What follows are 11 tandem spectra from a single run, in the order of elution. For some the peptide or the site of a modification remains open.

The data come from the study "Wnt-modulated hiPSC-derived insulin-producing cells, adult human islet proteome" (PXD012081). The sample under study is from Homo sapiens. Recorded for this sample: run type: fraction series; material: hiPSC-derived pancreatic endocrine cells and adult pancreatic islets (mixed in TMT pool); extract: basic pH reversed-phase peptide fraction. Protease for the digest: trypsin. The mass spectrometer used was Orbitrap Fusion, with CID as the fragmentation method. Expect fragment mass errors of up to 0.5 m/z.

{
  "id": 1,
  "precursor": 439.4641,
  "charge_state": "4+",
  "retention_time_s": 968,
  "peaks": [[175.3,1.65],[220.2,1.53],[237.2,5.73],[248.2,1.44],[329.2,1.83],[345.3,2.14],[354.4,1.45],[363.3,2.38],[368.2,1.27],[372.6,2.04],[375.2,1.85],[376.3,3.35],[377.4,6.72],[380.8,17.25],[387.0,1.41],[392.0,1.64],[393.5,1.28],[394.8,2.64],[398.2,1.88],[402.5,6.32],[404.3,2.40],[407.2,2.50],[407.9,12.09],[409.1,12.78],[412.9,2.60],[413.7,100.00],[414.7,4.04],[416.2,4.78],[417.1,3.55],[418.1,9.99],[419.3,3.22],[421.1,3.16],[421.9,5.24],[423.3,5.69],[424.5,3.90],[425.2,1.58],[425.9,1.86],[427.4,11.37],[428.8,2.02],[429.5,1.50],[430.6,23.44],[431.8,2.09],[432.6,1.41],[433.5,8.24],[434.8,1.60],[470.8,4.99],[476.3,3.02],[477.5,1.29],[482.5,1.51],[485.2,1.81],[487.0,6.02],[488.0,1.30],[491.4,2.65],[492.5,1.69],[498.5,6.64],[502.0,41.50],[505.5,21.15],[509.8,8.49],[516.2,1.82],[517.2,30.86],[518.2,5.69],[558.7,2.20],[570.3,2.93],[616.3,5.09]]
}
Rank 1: (tmt)-N(deam)GDVHWGNC(cam)RPGR
Match confidence: high
Mods: a TMT 6/10/11-plex tag on the N-terminus, deamidation on N1 and carbamidomethylation on C9
Elemental formula: C70[13C]4H112N25[15N]O22S
Observed mass: 1753.827 Da
Order not fixed by the main ion series: G2-D3, G7-R13
Identified fragments: 345.3 = b1; 409.1 = y7(2+); 413.7 = y10(3+); 502.0 = y8(2+); 517.2 = b3; 518.2 = b3 M+1; 570.3 = y9(2+); 616.3 = b4

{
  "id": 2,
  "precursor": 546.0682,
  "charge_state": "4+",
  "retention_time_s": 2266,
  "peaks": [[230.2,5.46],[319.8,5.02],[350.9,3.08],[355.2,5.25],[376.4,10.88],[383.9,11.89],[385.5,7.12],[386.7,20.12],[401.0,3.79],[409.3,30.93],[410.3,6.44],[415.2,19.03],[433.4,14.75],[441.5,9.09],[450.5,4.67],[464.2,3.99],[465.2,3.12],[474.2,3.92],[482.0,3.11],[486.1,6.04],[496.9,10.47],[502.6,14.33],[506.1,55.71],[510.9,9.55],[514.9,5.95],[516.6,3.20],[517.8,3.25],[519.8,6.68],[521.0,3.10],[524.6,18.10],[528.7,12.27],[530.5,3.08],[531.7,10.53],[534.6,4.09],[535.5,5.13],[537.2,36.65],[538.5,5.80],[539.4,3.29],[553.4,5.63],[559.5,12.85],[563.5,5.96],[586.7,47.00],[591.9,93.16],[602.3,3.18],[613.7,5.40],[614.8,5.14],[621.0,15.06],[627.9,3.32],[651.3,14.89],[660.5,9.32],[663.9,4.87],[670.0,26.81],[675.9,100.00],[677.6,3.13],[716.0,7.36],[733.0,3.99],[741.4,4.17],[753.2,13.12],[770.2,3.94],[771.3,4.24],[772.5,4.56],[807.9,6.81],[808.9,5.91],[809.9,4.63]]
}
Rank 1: (tmt)-LK(tmt)QVEDEK(tmt)N(deam)SFR
Match confidence: fairly high
Mods: a TMT 6/10/11-plex tag on the N-terminus, a TMT 6/10/11-plex tag on K2, a TMT 6/10/11-plex tag on K8 and deamidation on N9
Elemental formula: C88[13C]12H164N21[15N]3O29
Observed mass: 2180.244 Da
Order not fixed by the main ion series: L1-K2, K8-N9
Identified fragments: 409.3 = y3; 410.3 = y3 M+1; 415.2 = b3(2+); 441.5 = y5(2+); 496.9 = y6-18(2+); 506.1 = y6(2+); 528.7 = b5(2+); 563.5 = y7(2+); 586.7 = b6(2+); 591.9 = b9(3+); 621.0 = b10(3+); 627.9 = y8(2+); 651.3 = b7(2+); 670.0 = b11(3+); 741.4 = y10(2+)

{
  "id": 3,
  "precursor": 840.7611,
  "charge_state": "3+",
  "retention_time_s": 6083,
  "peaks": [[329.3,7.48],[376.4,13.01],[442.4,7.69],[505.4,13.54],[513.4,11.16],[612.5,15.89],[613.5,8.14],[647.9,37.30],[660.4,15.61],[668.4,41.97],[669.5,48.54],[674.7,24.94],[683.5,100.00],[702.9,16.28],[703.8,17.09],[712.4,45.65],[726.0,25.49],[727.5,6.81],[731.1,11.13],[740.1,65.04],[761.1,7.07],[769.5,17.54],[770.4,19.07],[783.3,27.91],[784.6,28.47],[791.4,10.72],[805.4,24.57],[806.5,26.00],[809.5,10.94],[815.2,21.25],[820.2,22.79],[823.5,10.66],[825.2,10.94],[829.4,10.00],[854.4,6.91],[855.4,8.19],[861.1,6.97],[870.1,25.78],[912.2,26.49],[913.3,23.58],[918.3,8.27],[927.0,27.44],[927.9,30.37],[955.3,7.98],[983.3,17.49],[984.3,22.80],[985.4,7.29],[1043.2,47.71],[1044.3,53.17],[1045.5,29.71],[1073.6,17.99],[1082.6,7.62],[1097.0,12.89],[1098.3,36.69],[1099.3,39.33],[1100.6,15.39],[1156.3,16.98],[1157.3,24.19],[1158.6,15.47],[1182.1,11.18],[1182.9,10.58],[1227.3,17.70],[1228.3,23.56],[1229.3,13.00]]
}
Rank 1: (tmt)-VLAVNQEN(deam)EHLMEDYEK(tmt)
Match confidence: medium
Alternatives: (tmt)-VLAVN(deam)QENEHLMEDYEK(tmt), very low
The site of the modification is ambiguous.
Observed mass: 2519.261 Da
Identified fragments (top candidate): 668.4 = y3; 769.5 = y10(2+); 783.3 = y4; 854.4 = b6; 912.2 = y5; 927.0 = b14(2+); 983.3 = b7; 1043.2 = y6; 1098.3 = b8; 1156.3 = y7; 1227.3 = b9

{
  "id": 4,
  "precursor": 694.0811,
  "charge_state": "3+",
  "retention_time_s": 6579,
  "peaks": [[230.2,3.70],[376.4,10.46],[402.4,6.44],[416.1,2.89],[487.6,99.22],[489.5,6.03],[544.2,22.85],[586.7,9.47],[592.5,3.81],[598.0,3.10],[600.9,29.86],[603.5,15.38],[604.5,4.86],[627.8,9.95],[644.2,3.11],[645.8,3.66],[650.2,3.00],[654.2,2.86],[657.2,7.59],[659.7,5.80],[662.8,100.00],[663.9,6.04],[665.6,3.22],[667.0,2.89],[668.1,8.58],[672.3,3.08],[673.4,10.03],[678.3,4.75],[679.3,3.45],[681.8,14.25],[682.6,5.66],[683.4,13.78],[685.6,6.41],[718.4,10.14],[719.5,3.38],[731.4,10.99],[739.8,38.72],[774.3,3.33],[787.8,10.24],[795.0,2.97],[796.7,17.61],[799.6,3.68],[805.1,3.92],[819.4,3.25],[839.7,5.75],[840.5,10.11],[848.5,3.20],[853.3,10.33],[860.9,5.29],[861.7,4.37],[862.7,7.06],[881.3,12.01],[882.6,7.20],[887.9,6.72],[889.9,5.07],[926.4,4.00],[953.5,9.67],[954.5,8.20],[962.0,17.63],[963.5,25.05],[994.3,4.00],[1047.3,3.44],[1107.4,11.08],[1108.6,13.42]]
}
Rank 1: (tmt)-GDK(tmt)VDILYN(deam)NIK(tmt)
Match confidence: fairly high
Mods: a TMT 6/10/11-plex tag on the N-terminus, a TMT 6/10/11-plex tag on K3, deamidation on N9 and a TMT 6/10/11-plex tag on K12
Elemental formula: C86[13C]12H161N18[15N]3O27
Observed mass: 2079.221 Da
Order not fixed by the main ion series: G1-D2, K3-D5
Identified fragments: 376.4 = y1; 402.4 = b2; 487.6 = b5(2+); 544.2 = b6(2+); 600.9 = b7(2+); 603.5 = y3; 604.5 = y3 M+1; 681.8 = b8(2+); 718.4 = y4; 719.5 = y4 M+1; 731.4 = a3; 739.8 = b9(2+); 796.7 = b10(2+); 840.5 = b4-18 or y10(2+); 853.3 = b11(2+); 881.3 = y5

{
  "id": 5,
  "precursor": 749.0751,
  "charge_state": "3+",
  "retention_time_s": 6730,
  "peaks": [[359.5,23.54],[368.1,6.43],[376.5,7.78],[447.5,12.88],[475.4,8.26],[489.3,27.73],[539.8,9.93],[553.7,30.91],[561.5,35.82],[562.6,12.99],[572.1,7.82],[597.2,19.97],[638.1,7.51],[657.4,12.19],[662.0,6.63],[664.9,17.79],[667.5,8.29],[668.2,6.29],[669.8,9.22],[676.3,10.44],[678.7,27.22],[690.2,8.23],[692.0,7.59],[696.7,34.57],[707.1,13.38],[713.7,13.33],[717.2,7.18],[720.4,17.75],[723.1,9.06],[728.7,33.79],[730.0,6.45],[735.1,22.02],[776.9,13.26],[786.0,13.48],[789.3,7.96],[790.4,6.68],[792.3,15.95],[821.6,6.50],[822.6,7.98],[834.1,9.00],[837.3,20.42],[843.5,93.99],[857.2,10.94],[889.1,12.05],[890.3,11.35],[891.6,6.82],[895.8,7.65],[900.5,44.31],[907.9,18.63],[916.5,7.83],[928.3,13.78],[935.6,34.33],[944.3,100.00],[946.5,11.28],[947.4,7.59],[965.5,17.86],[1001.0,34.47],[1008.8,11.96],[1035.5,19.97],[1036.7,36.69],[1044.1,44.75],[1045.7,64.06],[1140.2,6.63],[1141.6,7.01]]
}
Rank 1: (tmt)-FK(tmt)LEESYTLN(deam)SDLAR
Match confidence: fairly high
Mods: a TMT 6/10/11-plex tag on the N-terminus, a TMT 6/10/11-plex tag on K2 and deamidation on N10
Elemental formula: C95[13C]8H163N21[15N]2O32
Observed mass: 2244.203 Da
Order not fixed by the main ion series: F1-E5, S6-Y7, S11-D12, A14-R15
Identified fragments: 553.7 = b5(2+); 561.5 = y5; 562.6 = y5 M+1; 676.3 = y6; 678.7 = b7(2+); 728.7 = b8(2+); 789.3 = y7; 834.1 = b10-18(2+); 890.3 = y8; 944.3 = b12(2+); 1001.0 = b13(2+)

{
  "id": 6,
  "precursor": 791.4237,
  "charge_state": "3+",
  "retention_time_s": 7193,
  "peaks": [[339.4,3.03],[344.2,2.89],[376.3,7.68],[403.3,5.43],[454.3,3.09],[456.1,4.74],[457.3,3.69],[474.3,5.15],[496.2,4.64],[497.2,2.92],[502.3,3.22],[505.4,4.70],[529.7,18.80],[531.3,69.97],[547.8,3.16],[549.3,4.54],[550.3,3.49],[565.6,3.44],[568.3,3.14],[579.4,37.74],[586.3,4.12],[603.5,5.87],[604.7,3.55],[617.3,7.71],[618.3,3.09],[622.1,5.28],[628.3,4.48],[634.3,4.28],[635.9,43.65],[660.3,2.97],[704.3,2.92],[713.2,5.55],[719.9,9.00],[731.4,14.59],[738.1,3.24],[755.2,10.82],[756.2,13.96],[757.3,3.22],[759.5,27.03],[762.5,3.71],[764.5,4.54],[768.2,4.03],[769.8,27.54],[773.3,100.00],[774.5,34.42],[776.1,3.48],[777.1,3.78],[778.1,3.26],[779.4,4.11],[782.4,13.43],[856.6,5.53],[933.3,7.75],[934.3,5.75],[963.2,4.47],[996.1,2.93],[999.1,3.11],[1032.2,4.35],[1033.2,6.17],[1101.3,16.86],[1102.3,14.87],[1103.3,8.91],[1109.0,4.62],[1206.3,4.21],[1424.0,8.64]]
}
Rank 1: (tmt)-GLMELHM(ox)VLPAPDTDEK(tmt) selected as M+2
Match confidence: high
Mods: a TMT 6/10/11-plex tag on the N-terminus, oxidation on M7 and a TMT 6/10/11-plex tag on K17
Elemental formula: C98[13C]8H174N22[15N]2O32S2
Observed mass: 2371.249 Da (M+2 peak)
Order not fixed by the main ion series: G1-M3, V8-L9, P10-A11, P12-D15
Identified fragments: 376.3 = y1; 505.4 = y2; 529.7 = b7(2+); 531.3 = b3; 660.3 = b4; 704.3 = y4-17; 719.9 = b11(2+); 731.4 = y11(2+); 755.2 = b5-18; 773.3 = b5; 774.5 = b5 M+1; 1101.3 = y8; 1102.3 = y8 M+1

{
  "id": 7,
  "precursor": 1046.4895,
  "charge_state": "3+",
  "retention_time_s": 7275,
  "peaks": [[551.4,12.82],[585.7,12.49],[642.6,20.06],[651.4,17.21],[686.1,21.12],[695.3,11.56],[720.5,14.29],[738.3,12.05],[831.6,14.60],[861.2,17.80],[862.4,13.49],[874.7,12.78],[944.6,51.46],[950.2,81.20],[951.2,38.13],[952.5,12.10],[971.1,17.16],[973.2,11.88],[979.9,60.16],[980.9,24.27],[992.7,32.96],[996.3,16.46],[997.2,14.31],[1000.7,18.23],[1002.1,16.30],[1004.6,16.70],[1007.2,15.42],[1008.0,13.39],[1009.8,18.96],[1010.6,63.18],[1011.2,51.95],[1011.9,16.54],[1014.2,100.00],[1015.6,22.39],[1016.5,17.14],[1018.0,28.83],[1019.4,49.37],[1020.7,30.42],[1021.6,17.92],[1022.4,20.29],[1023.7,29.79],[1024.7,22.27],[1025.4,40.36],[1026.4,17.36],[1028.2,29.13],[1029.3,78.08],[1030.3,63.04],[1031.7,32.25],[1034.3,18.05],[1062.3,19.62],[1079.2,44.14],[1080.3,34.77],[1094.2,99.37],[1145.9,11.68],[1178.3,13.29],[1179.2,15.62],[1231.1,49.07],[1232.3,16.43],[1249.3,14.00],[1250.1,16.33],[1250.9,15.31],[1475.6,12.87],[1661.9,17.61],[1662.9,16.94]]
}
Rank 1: (tmt)-EHNSM(ox)WASLSSPDAEAVEPDFSSIER selected as M+1
Match confidence: fairly high
Mods: a TMT 6/10/11-plex tag on the N-terminus and oxidation on M5
Elemental formula: C131[13C]4H203N34[15N]O49S
Observed mass: 3136.447 Da (M+1 peak)
Order not fixed by the main ion series: E1-A7, S8-L9, P12-E15, P19-D20, F21-R26
Identified fragments: 551.4 = b7(2+); 651.4 = b9(2+); 738.3 = y6; 831.6 = y15(2+); 874.7 = y16(2+); 944.6 = b15(2+); 950.2 = y8; 951.2 = y8 M+1; 979.9 = b16(2+); 1029.3 = b17(2+); 1062.3 = y9-17; 1079.2 = y9; 1080.3 = y9 M+1; 1094.2 = b18(2+); 1178.3 = y10; 1249.3 = y11; 1475.6 = b11

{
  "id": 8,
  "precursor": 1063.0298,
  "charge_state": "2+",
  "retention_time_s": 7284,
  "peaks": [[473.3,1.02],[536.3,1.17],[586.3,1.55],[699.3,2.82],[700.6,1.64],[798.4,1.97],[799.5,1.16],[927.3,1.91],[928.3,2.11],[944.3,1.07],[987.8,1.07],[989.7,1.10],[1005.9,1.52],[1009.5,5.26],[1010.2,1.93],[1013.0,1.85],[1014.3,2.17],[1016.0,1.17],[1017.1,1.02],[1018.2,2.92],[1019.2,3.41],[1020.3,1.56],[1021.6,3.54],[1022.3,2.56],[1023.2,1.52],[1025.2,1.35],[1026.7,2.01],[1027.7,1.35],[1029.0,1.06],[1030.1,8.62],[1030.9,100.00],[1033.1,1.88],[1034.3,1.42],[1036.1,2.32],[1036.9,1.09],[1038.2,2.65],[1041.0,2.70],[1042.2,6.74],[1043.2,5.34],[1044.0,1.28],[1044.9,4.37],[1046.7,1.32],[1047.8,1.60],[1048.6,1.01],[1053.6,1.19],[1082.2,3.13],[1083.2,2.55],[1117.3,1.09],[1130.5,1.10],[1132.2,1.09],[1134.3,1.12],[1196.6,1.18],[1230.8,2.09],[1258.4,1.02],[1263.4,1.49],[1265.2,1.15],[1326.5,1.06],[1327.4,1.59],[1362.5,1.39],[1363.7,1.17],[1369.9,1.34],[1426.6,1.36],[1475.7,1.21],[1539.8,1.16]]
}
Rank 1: (tmt)-ENLLVEDSLM(ox)IEC(cam)SAR selected as M+1
Match confidence: very low
Observed mass: 2124.045 Da (M+1 peak)
Identified fragments: 699.3 = b4; 1014.3 = a7; 1042.2 = b7; 1043.2 = b7 M+1; 1082.2 = y9; 1083.2 = y9 M+1

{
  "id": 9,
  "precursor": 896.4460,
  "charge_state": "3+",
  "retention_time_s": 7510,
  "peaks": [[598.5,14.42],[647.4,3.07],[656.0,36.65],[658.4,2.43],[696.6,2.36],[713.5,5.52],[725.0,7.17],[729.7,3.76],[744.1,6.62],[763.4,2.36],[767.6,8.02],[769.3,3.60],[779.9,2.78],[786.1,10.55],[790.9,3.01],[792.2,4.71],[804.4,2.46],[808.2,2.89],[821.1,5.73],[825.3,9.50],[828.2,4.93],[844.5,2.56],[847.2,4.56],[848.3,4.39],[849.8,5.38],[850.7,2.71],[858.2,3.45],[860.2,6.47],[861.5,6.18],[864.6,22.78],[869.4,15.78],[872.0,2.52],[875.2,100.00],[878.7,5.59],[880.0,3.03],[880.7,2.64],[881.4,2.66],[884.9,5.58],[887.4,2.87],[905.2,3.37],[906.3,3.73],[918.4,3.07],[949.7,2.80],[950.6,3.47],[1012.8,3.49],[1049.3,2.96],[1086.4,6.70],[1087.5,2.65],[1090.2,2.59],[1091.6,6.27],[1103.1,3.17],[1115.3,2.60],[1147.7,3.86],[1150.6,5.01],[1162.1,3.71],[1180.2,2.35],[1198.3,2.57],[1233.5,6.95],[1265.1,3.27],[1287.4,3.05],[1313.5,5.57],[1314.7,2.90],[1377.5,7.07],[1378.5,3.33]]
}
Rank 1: (tmt)-VLSEC(cam)SPLM(ox)N(deam)DIFNK(tmt)EC(cam)R
Match confidence: very low
Alternatives: (tmt)-VLSEC(cam)SPLM(ox)NDIFN(deam)K(tmt)EC(cam)R, very low
The site of the modification is ambiguous.
Observed mass: 2686.316 Da
Identified fragments (top candidate): 598.5 = y7(2+); 656.0 = y8(2+); 658.4 = b4; 713.5 = y9(2+); 1377.5 = b10; 1378.5 = b10 M+1

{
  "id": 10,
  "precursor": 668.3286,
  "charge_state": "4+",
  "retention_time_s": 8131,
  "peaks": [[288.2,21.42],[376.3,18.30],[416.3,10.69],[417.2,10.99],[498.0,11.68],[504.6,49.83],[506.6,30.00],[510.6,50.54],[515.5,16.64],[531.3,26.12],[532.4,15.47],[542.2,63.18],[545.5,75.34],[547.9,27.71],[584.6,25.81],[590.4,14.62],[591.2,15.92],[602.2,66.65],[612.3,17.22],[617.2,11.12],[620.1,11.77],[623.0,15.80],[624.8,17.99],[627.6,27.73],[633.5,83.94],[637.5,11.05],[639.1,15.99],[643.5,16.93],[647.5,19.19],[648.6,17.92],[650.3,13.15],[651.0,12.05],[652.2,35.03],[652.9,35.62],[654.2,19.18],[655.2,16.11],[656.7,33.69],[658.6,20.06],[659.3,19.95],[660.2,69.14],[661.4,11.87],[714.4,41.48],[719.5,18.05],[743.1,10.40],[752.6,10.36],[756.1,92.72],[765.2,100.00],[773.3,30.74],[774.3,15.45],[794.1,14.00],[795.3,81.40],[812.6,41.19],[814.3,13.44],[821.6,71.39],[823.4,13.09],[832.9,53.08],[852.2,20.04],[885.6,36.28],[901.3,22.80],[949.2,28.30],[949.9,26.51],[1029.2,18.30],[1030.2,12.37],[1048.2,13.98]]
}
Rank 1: (tmt)-HNHDLSSYQ(deam)DTIQQLENELR
Match confidence: low
Alternatives: (tmt)-HN(deam)HDLSSYQDTIQQLENELR, very low
The site of the modification is ambiguous.
Observed mass: 2669.285 Da
Identified fragments (top candidate): 288.2 = y2; 417.2 = y3; 510.6 = b7(2+) or b11(3+); 531.3 = y4; 633.5 = b14(3+); 656.7 = b9(2+); 660.2 = y5; 661.4 = y5 M+1; 714.4 = b10(2+); 765.2 = b11(2+); 773.3 = y6; 774.3 = y6 M+1; 795.3 = b18(3+); 821.6 = b12(2+); 832.9 = b19(3+); 885.6 = b13(2+); 901.3 = y7

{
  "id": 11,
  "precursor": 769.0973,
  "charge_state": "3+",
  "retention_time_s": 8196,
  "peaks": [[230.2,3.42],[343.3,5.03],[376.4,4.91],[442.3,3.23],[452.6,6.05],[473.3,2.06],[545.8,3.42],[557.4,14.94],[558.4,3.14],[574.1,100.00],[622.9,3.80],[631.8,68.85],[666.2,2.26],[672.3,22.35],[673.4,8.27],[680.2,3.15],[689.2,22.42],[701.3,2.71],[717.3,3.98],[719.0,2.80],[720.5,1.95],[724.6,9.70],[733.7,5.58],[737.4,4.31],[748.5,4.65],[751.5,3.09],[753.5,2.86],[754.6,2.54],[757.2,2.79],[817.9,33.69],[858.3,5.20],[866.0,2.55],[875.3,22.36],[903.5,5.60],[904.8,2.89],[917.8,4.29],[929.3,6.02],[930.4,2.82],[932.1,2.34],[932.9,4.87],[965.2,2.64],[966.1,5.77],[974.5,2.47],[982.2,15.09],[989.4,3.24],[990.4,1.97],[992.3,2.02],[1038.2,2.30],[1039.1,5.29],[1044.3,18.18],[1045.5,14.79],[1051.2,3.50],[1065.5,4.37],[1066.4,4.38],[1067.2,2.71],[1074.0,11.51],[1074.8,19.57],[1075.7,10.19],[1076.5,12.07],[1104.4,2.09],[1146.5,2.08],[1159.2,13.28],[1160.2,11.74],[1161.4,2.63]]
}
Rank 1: (tmt)-IVDDWAN(deam)DGWGLK(tmt)K(tmt)
Match confidence: fairly high
Mods: a TMT 6/10/11-plex tag on the N-terminus, deamidation on N7, a TMT 6/10/11-plex tag on K13 and a TMT 6/10/11-plex tag on K14
Elemental formula: C98[13C]12H168N21[15N]3O29
Observed mass: 2304.270 Da
Order not fixed by the main ion series: G9-W10, G11-K14
Identified fragments: 442.3 = b2; 557.4 = b3; 558.4 = b3 M+1; 574.1 = y6(2+); 631.8 = y7(2+); 672.3 = b4; 673.4 = b4 M+1; 689.2 = y8(2+); 724.6 = y9(2+); 817.9 = y10(2+); 858.3 = b5; 875.3 = y11(2+); 903.5 = y4; 929.3 = b6; 930.4 = b6 M+1; 982.2 = y13(2+); 1044.3 = b7; 1146.5 = y6; 1159.2 = b8; 1160.2 = b8 M+1